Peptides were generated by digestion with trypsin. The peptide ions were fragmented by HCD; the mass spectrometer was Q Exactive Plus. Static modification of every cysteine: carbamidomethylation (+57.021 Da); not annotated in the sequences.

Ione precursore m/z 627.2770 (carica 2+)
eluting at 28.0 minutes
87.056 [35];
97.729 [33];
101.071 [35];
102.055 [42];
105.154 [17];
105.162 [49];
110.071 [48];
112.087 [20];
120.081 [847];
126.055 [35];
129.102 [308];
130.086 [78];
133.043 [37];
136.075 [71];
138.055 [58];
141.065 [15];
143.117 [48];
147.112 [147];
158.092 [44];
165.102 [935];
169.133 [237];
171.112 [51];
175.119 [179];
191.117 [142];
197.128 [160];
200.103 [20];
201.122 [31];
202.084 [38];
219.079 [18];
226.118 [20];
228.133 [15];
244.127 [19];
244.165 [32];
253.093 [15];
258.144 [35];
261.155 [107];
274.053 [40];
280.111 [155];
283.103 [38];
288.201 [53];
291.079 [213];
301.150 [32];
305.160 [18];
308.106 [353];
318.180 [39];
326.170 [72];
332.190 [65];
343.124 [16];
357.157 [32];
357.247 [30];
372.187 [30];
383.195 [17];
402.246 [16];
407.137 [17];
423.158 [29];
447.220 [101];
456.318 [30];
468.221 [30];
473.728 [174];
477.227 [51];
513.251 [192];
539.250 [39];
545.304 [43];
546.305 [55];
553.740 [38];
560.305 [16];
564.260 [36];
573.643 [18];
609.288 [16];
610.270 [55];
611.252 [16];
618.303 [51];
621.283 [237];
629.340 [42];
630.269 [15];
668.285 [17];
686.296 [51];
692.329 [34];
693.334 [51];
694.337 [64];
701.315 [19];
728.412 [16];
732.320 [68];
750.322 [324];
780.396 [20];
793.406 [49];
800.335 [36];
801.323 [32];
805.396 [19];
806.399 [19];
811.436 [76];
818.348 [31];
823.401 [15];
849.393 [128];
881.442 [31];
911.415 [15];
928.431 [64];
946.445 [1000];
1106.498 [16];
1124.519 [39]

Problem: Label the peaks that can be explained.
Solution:
| m/z | ion |
|---|---|
| 87.06 | imm(N) |
| 102.06 | imm(E) |
| 120.08 | imm(F) |
| 129.10 | y1-18 |
| 130.09 | y1-17 |
| 133.04 | imm(C(cam)) |
| 147.11 | y1 |
| 169.13 | int. PV-28 |
| 197.13 | int. PV |
| 244.13 | y2-17 |
| 261.16 | y2 |
| 280.11 | a2 |
| 308.11 | b2 |
| 326.17 | int. PVE |
| 357.16 | int. CPV |
| 372.19 | y3-18 |
| 473.73 | y9^2+ |
| 477.23 | y4 |
| 553.74 | y10^2+ |
| 564.26 | y5 |
| 621.28 | y6 |
| 732.32 | y7-18 |
| 750.32 | y7 |
| 849.39 | y8 |
| 928.43 | y9-18 |
| 946.45 | y9 |

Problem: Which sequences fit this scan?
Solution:
1) FCPVEGSSENK: 99%

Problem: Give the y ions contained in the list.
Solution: y1, y2, y4, y5, y6, y7, y8, y9 and y10.

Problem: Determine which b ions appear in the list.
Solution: b2.

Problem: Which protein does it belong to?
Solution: Dihydropyrimidinase-related protein 2 (Dpysl2, A0AAQ4VMY7), residues 38 to 48.

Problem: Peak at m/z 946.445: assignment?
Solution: m/z 946.445 is assigned as y9, that is, the last 9 residues (PVEGSSENK), charge 1+.